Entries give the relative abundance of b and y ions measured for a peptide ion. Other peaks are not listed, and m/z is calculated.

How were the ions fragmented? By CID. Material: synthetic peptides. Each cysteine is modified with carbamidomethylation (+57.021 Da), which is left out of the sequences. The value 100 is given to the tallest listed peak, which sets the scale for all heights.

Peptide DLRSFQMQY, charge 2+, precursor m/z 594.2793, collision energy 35
182.081 | 9 = y(1)
229.118 | 1 = b(2)
310.140 | 13 = y(2)
310.164 | 13 = b(5)++
374.193 | 1 = b(6)++
385.219 | 13 = b(3)
439.713 | 13 = b(7)++
441.180 | 18 = y(3)
472.251 | 2 = b(4)
503.742 | 100 = b(8)++
536.766 | 4 = y(8)++
569.239 | 7 = y(4)
619.320 | 7 = b(5)
716.307 | 2 = y(5)
747.378 | 30 = b(6)
803.339 | 10 = y(6)
878.419 | 28 = b(7)
959.440 | 4 = y(7)
1006.477 | 28 = b(8)

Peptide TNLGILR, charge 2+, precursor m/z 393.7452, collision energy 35
175.119 | 8 = y(1)
216.098 | 72 = b(2)
286.200 | 15 = y(5)++
288.203 | 38 = y(2)
329.182 | 44 = b(3)
343.221 | 2 = y(6)++
401.287 | 16 = y(3)
458.309 | 100 = y(4)
499.287 | 10 = b(5)
571.393 | 99 = y(5)
612.372 | 3 = b(6)
685.436 | 2 = y(6)

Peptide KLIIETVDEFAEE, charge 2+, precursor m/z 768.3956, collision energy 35
242.186 | 1 = b(2)
277.103 | 9 = y(2)
348.140 | 14 = y(3)
355.270 | 10 = b(3)
399.260 | 1 = b(7)++
468.354 | 25 = b(4)
495.209 | 13 = y(4)
521.295 | 1 = b(9)++
594.829 | 15 = b(10)++
597.397 | 32 = b(5)
624.251 | 10 = y(5)
630.348 | 33 = b(11)++
694.869 | 100 = b(12)++
698.445 | 11 = b(6)
739.278 | 25 = y(6)
797.513 | 54 = b(7)
838.346 | 7 = y(7)
912.540 | 15 = b(8)
939.394 | 19 = y(8)
1041.583 | 40 = b(9)
1068.437 | 18 = y(9)
1181.521 | 15 = y(10)
1188.651 | 58 = b(10)
1259.688 | 88 = b(11)
1294.605 | 3 = y(11)
1388.731 | 15 = b(12)
1407.689 | 1 = y(12)

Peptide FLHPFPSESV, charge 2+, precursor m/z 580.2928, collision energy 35
205.118 | 26 = y(2)
261.160 | 2 = b(2)
334.161 | 2 = y(3)
370.200 | 1 = b(6)++
398.219 | 18 = b(3)
413.716 | 1 = b(7)++
421.193 | 2 = y(4)
450.217 | 1 = y(8)++
478.237 | 7 = b(8)++
495.271 | 1 = b(4)
506.759 | 1 = y(9)++
518.246 | 48 = y(5)
521.753 | 100 = b(9)++
642.340 | 44 = b(5)
665.314 | 1 = y(6)
739.393 | 4 = b(6)
762.367 | 15 = y(7)
826.425 | 11 = b(7)
899.426 | 4 = y(8)
955.467 | 60 = b(8)
1042.499 | 22 = b(9)

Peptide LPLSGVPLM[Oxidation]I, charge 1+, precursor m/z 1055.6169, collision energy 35
324.228 | 1 = b(3)
392.221 | 2 = y(3)
411.260 | 1 = b(4)
468.282 | 1 = b(5)
489.274 | 100 = y(4)
567.350 | 52 = b(6)
588.343 | 3 = y(5)
645.364 | 2 = y(6)
664.403 | 2 = b(7)
732.396 | 5 = y(7)
777.487 | 11 = b(8)
845.480 | 4 = y(8)
924.522 | 27 = b(9)
942.533 | 9 = y(9)

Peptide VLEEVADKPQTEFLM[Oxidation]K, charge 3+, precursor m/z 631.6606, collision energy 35
204.120 | 1 = y(3)++
213.160 | 7 = b(2)
277.654 | 1 = y(4)++
294.148 | 1 = y(2)
342.175 | 3 = y(5)++
342.202 | 3 = b(3)
392.699 | 1 = y(6)++
407.232 | 1 = y(3)
442.740 | 1 = b(8)++
471.245 | 7 = b(4)
505.255 | 4 = y(8)++
554.301 | 2 = y(4)
555.295 | 6 = b(10)++
569.302 | 9 = y(9)++
570.313 | 14 = b(5)
605.819 | 1 = b(11)++
626.816 | 1 = y(10)++
641.350 | 2 = b(6)
662.334 | 64 = y(11)++
670.341 | 1 = b(12)++
683.343 | 1 = y(5)
711.869 | 27 = y(12)++
756.377 | 2 = b(7)
776.390 | 33 = y(13)++
784.391 | 2 = y(6)
800.417 | 1 = b(14)++
840.911 | 100 = y(14)++
873.935 | 1 = b(15)++
884.472 | 1 = b(8)
897.453 | 7 = y(15)++
912.450 | 1 = y(7)
981.525 | 1 = b(9)
1009.502 | 3 = y(8)
1109.584 | 1 = b(10)
1137.597 | 1 = y(9)
1252.624 | 1 = y(10)
1339.674 | 1 = b(12)
1486.742 | 1 = b(13)

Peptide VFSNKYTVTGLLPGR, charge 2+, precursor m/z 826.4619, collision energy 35
232.140 | 1 = y(2)
247.144 | 2 = b(2)
329.193 | 29 = y(3)
334.176 | 3 = b(3)
357.219 | 1 = y(7)++
420.716 | 1 = b(7)++
442.277 | 19 = y(4)
448.219 | 3 = b(4)
457.277 | 1 = y(9)++
470.250 | 1 = b(8)++
520.774 | 1 = b(9)++
549.285 | 1 = b(10)++
555.361 | 5 = y(5)
576.314 | 8 = b(5)
602.856 | 6 = y(11)++
612.383 | 28 = y(6)
659.878 | 7 = y(12)++
662.369 | 3 = b(12)++
703.394 | 16 = y(13)++
710.895 | 1 = b(13)++
713.430 | 53 = y(7)
739.377 | 25 = b(6)
739.406 | 25 = b(14)++
776.928 | 15 = y(14)++
812.499 | 25 = y(8)
840.425 | 5 = b(7)
913.547 | 74 = y(9)
939.493 | 14 = b(8)
1040.541 | 7 = b(9)
1076.610 | 100 = y(10)
1097.563 | 2 = b(10)
1204.705 | 9 = y(11)
1210.647 | 13 = b(11)
1318.748 | 4 = y(12)
1323.731 | 24 = b(12)
1405.780 | 6 = y(13)
1420.783 | 1 = b(13)
1477.805 | 2 = b(14)
1552.848 | 1 = y(14)

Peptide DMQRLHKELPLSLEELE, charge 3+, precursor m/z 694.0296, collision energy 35
247.075 | 1 = b(2)
261.145 | 5 = y(2)
266.121 | 1 = b(4)++
375.133 | 1 = b(3)
390.187 | 1 = y(3)
391.192 | 1 = b(6)++
455.240 | 1 = b(7)++
519.230 | 2 = y(4)
519.761 | 2 = b(8)++
531.234 | 1 = b(4)
576.303 | 11 = b(9)++
624.830 | 2 = b(10)++
632.314 | 3 = y(5)
644.318 | 2 = b(5)
650.356 | 3 = y(11)++
681.372 | 9 = b(11)++
718.885 | 1 = y(12)++
719.346 | 2 = y(6)
724.888 | 4 = b(12)++
775.427 | 1 = y(13)++
781.377 | 19 = b(6)
781.430 | 19 = b(13)++
832.430 | 2 = y(7)
845.951 | 25 = b(14)++
853.478 | 3 = y(14)++
909.472 | 4 = b(7)
910.472 | 100 = b(15)++
917.507 | 3 = y(15)++
929.483 | 3 = y(8)
967.014 | 68 = b(16)++
1038.515 | 1 = b(8)
1042.567 | 1 = y(9)
1151.599 | 1 = b(9)
1171.609 | 1 = y(10)
1299.704 | 1 = y(11)
1448.768 | 1 = b(12)
1561.852 | 1 = b(13)

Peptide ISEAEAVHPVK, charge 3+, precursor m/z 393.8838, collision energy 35
147.113 | 1 = y(1)
172.121 | 1 = y(3)++
201.123 | 22 = b(2)
240.650 | 2 = y(4)++
246.181 | 1 = y(2)
290.184 | 1 = y(5)++
325.703 | 5 = y(6)++
330.166 | 2 = b(3)
343.234 | 8 = y(3)
401.203 | 1 = b(4)
419.209 | 2 = b(8)++
425.743 | 28 = y(8)++
467.735 | 1 = b(9)++
480.293 | 6 = y(4)
490.264 | 67 = y(9)++
517.269 | 1 = b(10)++
530.246 | 1 = b(5)
533.780 | 100 = y(10)++
579.361 | 2 = y(5)
601.283 | 1 = b(6)
650.398 | 4 = y(6)
700.351 | 1 = b(7)
779.441 | 2 = y(7)
837.410 | 1 = b(8)
850.478 | 2 = y(8)
934.463 | 1 = b(9)

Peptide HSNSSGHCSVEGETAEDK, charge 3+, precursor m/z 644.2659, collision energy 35
196.095 | 1 = y(3)++
225.098 | 9 = b(2)
257.106 | 1 = b(5)++
262.140 | 15 = y(2)
282.137 | 1 = y(5)++
339.141 | 1 = b(3)
354.146 | 22 = b(7)++
375.169 | 1 = y(7)++
391.182 | 4 = y(3)
426.173 | 5 = b(4)
434.162 | 46 = b(8)++
462.219 | 7 = y(4)
477.678 | 33 = b(9)++
489.225 | 2 = y(9)++
513.205 | 14 = b(5)
527.212 | 20 = b(10)++
532.741 | 1 = y(10)++
563.267 | 22 = y(5)
570.227 | 14 = b(6)
591.733 | 66 = b(11)++
612.756 | 21 = y(11)++
620.244 | 10 = b(12)++
681.286 | 9 = y(12)++
684.765 | 12 = b(13)++
692.310 | 7 = y(6)
707.286 | 21 = b(7)
709.796 | 4 = y(13)++
735.289 | 10 = b(14)++
749.331 | 57 = y(7)
753.312 | 9 = y(14)++
770.808 | 10 = b(15)++
796.828 | 9 = y(15)++
835.329 | 34 = b(16)++
853.850 | 39 = y(16)++
867.316 | 3 = b(8)
878.374 | 71 = y(8)
892.842 | 27 = b(17)++
897.366 | 100 = y(17)++
954.348 | 1 = b(9)
977.442 | 21 = y(9)
1053.417 | 3 = b(10)
1064.474 | 42 = y(10)
1182.459 | 2 = b(11)
1224.505 | 17 = y(11)
1239.481 | 1 = b(12)
1361.564 | 1 = y(12)
1368.523 | 1 = b(13)
1418.585 | 1 = y(13)
1505.617 | 1 = y(14)

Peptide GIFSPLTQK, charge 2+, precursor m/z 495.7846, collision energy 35
147.113 | 1 = y(1)
171.113 | 8 = b(2)
245.155 | 2 = y(4)++
275.171 | 2 = y(2)
293.682 | 4 = y(5)++
318.181 | 14 = b(3)
337.198 | 1 = y(6)++
376.219 | 8 = y(3)
405.213 | 14 = b(4)
410.732 | 100 = y(7)++
467.274 | 8 = y(8)++
489.303 | 1 = y(4)
502.266 | 1 = b(5)
586.356 | 32 = y(5)
615.350 | 6 = b(6)
673.388 | 45 = y(6)
716.398 | 2 = b(7)
820.456 | 50 = y(7)
844.456 | 3 = b(8)
933.540 | 1 = y(8)

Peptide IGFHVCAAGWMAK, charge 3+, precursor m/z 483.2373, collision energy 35
147.113 | 1 = y(1)
171.113 | 1 = b(2)
175.099 | 1 = y(3)++
218.150 | 1 = y(2)
228.124 | 1 = b(4)++
268.138 | 1 = y(4)++
296.649 | 1 = y(5)++
318.181 | 2 = b(3)
332.168 | 3 = y(6)++
349.190 | 4 = y(3)
357.673 | 3 = b(6)++
393.192 | 6 = b(7)++
428.710 | 7 = b(8)++
447.702 | 5 = y(8)++
455.240 | 33 = b(4)
457.221 | 2 = b(9)++
497.236 | 2 = y(9)++
535.270 | 4 = y(4)
550.261 | 2 = b(10)++
554.309 | 2 = b(5)
565.765 | 1 = y(10)++
592.291 | 25 = y(5)
639.300 | 31 = y(11)++
651.300 | 4 = b(12)++
663.328 | 10 = y(6)
667.810 | 100 = y(12)++
714.339 | 1 = b(6)
734.365 | 6 = y(7)
785.376 | 4 = b(7)
856.413 | 1 = b(8)
894.396 | 1 = y(8)
913.435 | 1 = b(9)
993.464 | 1 = y(9)
1099.514 | 1 = b(10)

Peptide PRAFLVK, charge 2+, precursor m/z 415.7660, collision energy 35
147.113 | 22 = y(1)
246.181 | 8 = y(2)
254.161 | 4 = b(2)
293.179 | 3 = b(5)++
325.198 | 1 = b(3)
342.713 | 2 = b(6)++
359.265 | 3 = y(3)
367.240 | 2 = y(6)++
472.267 | 5 = b(4)
506.334 | 1 = y(4)
577.371 | 4 = y(5)
585.351 | 46 = b(5)
684.419 | 100 = b(6)
733.472 | 1 = y(6)